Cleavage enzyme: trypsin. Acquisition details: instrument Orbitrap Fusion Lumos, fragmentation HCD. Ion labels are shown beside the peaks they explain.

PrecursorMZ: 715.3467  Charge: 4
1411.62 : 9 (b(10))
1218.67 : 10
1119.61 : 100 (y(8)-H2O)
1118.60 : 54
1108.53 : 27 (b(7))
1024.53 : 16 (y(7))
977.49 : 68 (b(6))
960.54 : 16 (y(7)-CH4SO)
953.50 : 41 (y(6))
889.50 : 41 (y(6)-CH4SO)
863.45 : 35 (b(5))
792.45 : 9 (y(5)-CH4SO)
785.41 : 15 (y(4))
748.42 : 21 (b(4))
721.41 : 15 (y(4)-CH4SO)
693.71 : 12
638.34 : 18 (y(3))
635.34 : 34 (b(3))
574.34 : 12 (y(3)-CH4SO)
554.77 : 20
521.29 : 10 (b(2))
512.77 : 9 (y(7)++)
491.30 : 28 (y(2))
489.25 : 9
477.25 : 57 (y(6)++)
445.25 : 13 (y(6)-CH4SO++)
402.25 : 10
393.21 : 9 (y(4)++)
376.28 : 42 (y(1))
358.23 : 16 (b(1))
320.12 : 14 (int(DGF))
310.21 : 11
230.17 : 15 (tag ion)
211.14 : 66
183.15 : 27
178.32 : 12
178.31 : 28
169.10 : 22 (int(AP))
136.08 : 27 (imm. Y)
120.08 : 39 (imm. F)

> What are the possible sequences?
1. [TMT6plex]-QYNLDNMMDGFYIAPAFM[Oxidation]DK[TMT6plex] (very strong, 99%)